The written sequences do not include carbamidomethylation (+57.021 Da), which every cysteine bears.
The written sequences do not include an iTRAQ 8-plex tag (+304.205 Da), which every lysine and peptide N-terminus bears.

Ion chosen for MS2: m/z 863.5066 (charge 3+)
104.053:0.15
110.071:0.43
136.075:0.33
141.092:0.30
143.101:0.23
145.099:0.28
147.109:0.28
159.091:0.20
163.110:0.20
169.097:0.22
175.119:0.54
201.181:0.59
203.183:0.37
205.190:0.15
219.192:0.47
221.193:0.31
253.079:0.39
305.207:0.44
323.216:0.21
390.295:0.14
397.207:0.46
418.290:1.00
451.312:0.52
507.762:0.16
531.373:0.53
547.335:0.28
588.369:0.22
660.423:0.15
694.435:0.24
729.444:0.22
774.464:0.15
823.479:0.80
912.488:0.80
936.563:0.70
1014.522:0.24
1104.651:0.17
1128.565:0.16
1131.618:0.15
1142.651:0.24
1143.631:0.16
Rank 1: LEINLEDLKPANILNDR
Conf.: 90%
Mods: only the fixed ones; Calculated monoisotopic mass: 2587.4795 Da; Share of listed intensity explained: 17%; Species: Penaeus vannamei; Observed mass: 2587.498 Da; Residues whose order the peaks leave open: L1-E2, L5-D7, L8-K9, P10-D16
Peak identities: y1 175.119 | b2 547.335 | b3 660.423 | y10²⁺ 729.444 | b4 774.464 | y8 912.488 | b7 1131.618

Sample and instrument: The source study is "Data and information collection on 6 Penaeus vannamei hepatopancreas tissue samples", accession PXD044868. Organism of origin: Penaeus vannamei. Experimental condition: material: hepatopancreas; treatment: white spot syndrome virus infection; time: 12 h post infection. The enzyme used for digestion was trypsin. Mass spectrometer: Q Exactive HF.